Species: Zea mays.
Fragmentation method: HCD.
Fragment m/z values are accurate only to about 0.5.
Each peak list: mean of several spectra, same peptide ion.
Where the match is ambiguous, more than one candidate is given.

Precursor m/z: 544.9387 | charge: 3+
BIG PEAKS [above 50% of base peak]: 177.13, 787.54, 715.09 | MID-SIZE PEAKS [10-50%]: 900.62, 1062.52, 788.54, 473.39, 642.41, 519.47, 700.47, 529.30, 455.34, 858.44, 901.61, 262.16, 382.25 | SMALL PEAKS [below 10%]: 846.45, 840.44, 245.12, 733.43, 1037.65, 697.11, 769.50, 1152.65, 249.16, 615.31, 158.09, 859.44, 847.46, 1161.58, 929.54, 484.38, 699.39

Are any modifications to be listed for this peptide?
Modifications to report: none.

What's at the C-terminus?
Arginine, written R.

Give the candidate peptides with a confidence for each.
GFFEDHLSEVPLSR
Certainty: firm, 99%

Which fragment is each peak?
158.09 = y1-NH3, 177.13 = a2, 245.12 = y2-NH3, 262.16 = y2, 455.34 = y4-NH3, 519.47 = y9++, 700.47 = y6, 715.09 = y12++, 733.43 = b6, 769.50 = y7-H2O, 787.54 = y7, 846.45 = b7, 847.46 = b7 isotope, 900.62 = y8, 901.61 = y8 isotope, 1037.65 = y9, 1062.52 = b9, 1152.65 = y10, 1161.58 = b10